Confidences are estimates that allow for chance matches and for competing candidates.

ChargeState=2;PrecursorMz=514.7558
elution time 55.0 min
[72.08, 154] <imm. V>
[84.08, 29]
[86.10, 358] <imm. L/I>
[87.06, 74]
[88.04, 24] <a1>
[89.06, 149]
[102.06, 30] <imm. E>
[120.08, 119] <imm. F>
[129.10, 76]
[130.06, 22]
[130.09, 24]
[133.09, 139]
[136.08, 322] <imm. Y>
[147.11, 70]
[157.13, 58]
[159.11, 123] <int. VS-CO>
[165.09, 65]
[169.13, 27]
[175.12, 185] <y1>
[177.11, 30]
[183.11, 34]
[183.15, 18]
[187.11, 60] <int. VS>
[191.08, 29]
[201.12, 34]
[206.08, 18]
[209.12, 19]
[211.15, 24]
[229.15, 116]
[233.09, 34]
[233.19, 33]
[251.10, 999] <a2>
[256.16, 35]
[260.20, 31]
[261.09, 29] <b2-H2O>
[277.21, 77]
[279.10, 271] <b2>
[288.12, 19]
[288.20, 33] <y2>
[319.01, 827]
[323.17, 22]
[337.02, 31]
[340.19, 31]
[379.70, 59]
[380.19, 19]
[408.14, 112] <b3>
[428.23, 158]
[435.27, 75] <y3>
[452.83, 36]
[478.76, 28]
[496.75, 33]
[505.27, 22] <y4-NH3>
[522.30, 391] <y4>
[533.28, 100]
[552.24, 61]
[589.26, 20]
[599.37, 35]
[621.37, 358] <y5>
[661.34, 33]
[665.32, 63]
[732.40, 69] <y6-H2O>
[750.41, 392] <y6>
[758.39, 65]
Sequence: DYEVSFLR
Conf.: 0.99
Competing matches: none found
Modified residues: none | Chemical formula: C47H69N11O15 | Calculated mass: 1027.4975 Da | Error: -0.4 ppm | Explained intensity: 59% | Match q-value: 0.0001 | Stretches of unproven order: D1-Y2

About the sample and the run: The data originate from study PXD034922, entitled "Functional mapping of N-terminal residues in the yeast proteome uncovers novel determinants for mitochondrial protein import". Organism(s): Saccharomyces cerevisiae. Conditions of this sample: strain: BY4741; material: cells; genotype: ARD1-protein A tagged; treatment: bait Ard1p (NatA); extract: IgG affinity purification of translating ribosomes (sel-TRAP). The protease used was trypsin. Instrument used: Q Exactive. Fragmentation used: HCD.